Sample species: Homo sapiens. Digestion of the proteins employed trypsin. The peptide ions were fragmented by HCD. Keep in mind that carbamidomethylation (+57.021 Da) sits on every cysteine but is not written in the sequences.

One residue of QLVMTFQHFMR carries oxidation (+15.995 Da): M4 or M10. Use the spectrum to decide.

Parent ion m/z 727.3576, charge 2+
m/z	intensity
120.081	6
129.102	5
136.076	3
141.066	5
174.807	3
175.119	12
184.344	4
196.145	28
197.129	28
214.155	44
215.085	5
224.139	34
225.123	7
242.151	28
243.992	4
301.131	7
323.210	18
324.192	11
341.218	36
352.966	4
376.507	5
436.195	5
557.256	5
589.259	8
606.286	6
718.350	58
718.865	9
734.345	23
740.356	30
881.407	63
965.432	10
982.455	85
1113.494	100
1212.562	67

The evidence from y5 at 734.345, y6 at 881.407 and y7 at 982.455 fits M10 and not M4. The modification is on M10: QLVMTFQHFM[Oxidation]R.

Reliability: high, 99%
Matched peaks:
120.08 → imm. F
175.12 → y1
214.16 → a2
224.14 → b2-H2O
225.12 → b2-NH3
242.15 → b2
323.21 → b3-H2O
324.19 → b3-NH3
341.22 → b3
557.26 → y8++
589.26 → y4-NH3
606.29 → y4
718.35 → precursor-H2O++
734.35 → y5
881.41 → y6
965.43 → y7-NH3
982.46 → y7
1113.49 → y8
1212.56 → y9